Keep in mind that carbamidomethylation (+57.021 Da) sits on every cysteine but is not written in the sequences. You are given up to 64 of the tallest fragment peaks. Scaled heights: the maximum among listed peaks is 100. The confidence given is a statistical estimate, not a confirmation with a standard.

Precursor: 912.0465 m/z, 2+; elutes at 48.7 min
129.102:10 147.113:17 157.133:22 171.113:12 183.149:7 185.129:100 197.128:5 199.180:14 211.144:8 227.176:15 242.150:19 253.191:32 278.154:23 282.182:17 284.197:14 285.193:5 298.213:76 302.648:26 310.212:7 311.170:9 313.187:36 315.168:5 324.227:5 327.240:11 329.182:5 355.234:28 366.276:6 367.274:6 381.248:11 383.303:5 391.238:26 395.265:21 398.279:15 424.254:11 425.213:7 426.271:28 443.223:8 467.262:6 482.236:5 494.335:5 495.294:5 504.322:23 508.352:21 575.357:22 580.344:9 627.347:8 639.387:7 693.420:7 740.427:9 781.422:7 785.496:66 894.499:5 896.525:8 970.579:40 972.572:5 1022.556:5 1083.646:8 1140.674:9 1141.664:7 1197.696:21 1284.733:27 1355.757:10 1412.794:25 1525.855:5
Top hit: IAILGASGGIGQPLALLMK
How sure: very high, 99%
Mods: none; Mass error: +1.9 ppm; Share of listed intensity explained: 70%; Bonds covered: 15 of 18; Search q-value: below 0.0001; Observed mass: 1822.078 Da; Residues whose order the peaks leave open: I1-A2, G11-Q12, P13-L14
Peak identities: 147.11 y1, 278.15 y2, 391.24 y3, 504.32 y4, 575.36 y5, 785.50 y7, 970.58 y9, 1083.65 y10, 1140.67 y11, 1197.70 y12, 1284.73 y13, 1355.76 y14, 1412.79 y15, 185.13 b2, 298.21 b3, 740.43 b9, 129.10 y1-H2O, 896.53 y8-NH3, 157.13 a2, 171.11 int LG, 183.15 int PL-CO, 199.18 int IL-CO, 211.14 int PL, 227.18 int IL, 242.15 int LGA, 282.18 int PLA, 284.20 int ILG, 315.17 int SGGI, 329.18 int LGAS, 355.23 int AILG, 395.27 int PLAL, 508.35 int PLALL, 639.39 int PLALLM

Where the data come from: The sample was taken from Echinococcus multilocularis. The sample: material: metacestode vesicle tissue; method: nanoLC C18, Q Exactive, data-dependent label-free. Proteolysis: trypsin. Method used for fragmentation: HCD.